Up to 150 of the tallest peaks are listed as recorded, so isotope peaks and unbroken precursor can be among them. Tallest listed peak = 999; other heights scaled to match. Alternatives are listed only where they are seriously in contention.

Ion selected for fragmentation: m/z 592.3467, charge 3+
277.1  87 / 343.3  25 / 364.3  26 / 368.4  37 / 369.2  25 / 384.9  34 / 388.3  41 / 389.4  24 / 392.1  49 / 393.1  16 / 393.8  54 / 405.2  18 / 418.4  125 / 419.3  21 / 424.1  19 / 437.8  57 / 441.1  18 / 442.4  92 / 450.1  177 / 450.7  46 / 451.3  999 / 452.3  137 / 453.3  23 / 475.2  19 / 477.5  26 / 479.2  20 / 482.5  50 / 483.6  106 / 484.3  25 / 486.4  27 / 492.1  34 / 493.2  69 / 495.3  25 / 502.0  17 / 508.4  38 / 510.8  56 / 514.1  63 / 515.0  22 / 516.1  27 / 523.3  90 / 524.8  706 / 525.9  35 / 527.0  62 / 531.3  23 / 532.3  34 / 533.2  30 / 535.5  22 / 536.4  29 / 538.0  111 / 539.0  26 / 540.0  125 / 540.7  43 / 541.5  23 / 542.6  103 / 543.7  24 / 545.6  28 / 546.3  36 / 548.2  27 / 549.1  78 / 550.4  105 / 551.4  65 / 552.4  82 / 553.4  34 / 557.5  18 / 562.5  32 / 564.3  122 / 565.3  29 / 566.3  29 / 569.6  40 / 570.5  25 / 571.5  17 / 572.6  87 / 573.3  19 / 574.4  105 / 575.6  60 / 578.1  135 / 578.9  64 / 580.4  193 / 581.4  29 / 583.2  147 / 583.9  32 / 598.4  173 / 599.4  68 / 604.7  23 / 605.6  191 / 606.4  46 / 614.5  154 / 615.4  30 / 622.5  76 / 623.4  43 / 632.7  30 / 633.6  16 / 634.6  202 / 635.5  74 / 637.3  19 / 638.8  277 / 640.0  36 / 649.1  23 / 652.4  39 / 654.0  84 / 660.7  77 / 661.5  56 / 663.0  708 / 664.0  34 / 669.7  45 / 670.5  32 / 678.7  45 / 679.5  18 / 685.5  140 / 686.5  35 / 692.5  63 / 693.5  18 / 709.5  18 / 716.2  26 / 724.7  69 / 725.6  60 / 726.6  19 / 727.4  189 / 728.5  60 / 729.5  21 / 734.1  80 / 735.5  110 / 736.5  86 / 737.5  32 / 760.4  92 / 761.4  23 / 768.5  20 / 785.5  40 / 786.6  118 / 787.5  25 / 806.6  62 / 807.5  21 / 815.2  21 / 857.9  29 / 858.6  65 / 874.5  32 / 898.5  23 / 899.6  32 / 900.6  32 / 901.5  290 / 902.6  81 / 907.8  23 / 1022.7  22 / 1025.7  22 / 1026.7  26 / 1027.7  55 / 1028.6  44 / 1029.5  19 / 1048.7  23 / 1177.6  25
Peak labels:
b1	418.4
b1 isotope	419.3
b6-H2O++	442.4
y1	451.3
y1 isotope	452.3
b7++	524.8
y2-H2O or b8-H2O++	580.4
y2	598.4
y2 isotope	599.4
b3	614.5
b3 isotope	615.4
b9-H2O++	654.0
b9++	663.0
b4	685.5
b4 isotope	686.5
y3	727.4
y3 isotope	728.5
b5	786.6
b5 isotope	787.5
y4	874.5
b6	901.5
b6 isotope	902.6
b7	1048.7
b8	1177.6
Hits:
1) (+304.21)-LPVATDFEFK(+304.21) | 99%
Mods: a TMTpro tag on the N-terminus and a TMTpro tag on K10
Formula: C72[13C]14H133N13[15N]4O22
Calculated monoisotopic mass: 1774.0162 Da
Backbone bonds with an ion: 8 of 9
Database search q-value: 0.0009
Protein: Constitutive coactivator of peroxisome proliferator-activated receptor gamma (FAM120B, Q96EK7)
Position in protein: 532-541
Taxon: Homo sapiens

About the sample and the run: Material from Homo sapiens was analysed. Recorded for this sample: material: retina (macular punch inferior to fovea); mixed in multiplex: post-mortem interval 12 h and 18 h, 7 donors; fraction: high pH fraction 30% acetonitrile. Protein cleavage by trypsin. Instrument used: Orbitrap Eclipse. Fragmentation used: CID. Fragment tolerance: 0.5 m/z.